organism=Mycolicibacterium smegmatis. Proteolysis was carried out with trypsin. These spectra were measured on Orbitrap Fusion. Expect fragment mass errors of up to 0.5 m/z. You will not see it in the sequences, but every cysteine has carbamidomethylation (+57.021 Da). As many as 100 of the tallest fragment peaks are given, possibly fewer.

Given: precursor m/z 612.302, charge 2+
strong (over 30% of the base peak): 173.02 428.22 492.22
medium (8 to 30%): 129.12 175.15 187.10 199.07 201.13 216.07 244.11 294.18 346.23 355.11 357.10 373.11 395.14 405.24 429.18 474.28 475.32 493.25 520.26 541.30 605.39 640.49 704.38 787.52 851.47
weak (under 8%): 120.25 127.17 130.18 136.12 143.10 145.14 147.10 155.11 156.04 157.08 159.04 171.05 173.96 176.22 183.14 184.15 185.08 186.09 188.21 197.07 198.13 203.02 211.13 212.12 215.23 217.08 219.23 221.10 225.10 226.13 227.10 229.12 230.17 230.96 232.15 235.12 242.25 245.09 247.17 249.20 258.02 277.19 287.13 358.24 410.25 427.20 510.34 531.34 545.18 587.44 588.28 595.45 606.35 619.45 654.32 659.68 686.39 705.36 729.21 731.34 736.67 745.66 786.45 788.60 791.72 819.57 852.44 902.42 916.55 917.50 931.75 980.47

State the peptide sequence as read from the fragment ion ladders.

The precursor ion (m/z 612.302, charge 2+) has a neutral mass of 1222.589 Da.

y series, C-terminal end first, starting from the mass of water plus a proton (19.018):
y1 147.10: +128.08 = K/Q
y2 294.18: +147.08 = a mass that would fit F, or M(+15.99)
y3 395.14: +100.96 = T
y4 492.22: +97.08 = P
y5 605.39: +113.17 = L/I
y6 704.38: +98.99 = V
y7 851.47: +147.09 = F
y8 980.47: +129.00 = E
Spacing between the final y ion and MH+: 243.13 = a gap that may be D + K/Q, or E + N, or G + W, or R + S (this step gives no order)

b ions read from the N-terminal end; the starting point is a proton (1.007):
b2 173.02: +172.01 = a gap that may be A + T, or D + G (this step gives no order)
b3 244.11: +71.09 = A
b4 373.11: +129.00 = E
b5 520.26: +147.15 = F

Reading, N- to C-terminus: <gap 172.01>AEFVLPT<gap 147.08>(K/Q) (unresolved stretches are given as masses). Mass does not tell L from I, so L stands for either.

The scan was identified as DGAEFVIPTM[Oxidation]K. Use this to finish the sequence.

172.01 = DG (calculated 172.048)
147.08 = M[Oxidation] (calculated 147.035)
Peptide mass: 1222.590 Da (calculated).

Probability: 0.99
Peak assignments:
* 129.12 = y1-H2O
* 145.14 = a2
* 147.10 = y1
* 155.11 = b2-H2O
* 173.02 = b2
* 216.07 = a3
* 226.13 = b3-H2O
* 244.11 = b3
* 294.18 = y2
* 355.11 = b4-H2O
* 373.11 = b4
* 395.14 = y3
* 474.28 = y4-H2O
* 492.22 = y4
* 493.25 = y4 isotope
* 520.26 = b5
* 605.39 = y5
* 606.35 = y5 isotope
* 686.39 = y6-H2O
* 704.38 = y6
* 705.36 = y6 isotope
* 851.47 = y7
* 852.44 = y7 isotope
* 980.47 = y8